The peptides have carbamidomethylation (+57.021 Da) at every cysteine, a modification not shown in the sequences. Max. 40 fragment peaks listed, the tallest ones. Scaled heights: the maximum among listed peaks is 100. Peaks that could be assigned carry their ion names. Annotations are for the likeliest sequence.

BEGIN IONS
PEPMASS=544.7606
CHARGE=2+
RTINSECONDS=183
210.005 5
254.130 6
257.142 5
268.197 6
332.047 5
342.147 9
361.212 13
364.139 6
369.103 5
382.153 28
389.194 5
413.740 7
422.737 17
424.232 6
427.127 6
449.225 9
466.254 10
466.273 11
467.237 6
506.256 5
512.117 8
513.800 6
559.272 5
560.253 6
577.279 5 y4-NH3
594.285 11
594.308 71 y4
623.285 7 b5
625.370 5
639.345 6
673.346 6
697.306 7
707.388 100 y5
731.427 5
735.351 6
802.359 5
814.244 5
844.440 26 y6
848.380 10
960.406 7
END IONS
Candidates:
#1 DEHLQQYR (prob. 95%)
Modifications: none; Calculated monoisotopic mass: 1087.5047 Da; Matched intensity: 44%; Protein match: FK506-binding protein 15 (Fkbp15, Q6P9Q6); Location: 816-823; Neutral mass: 1087.507 Da; Order taken from the database: D1-E2, Q6-R8

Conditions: The material is from Mus musculus. Experimental condition: method: nanoLC-MS/MS, timsTOF Pro. Digestion enzyme: trypsin.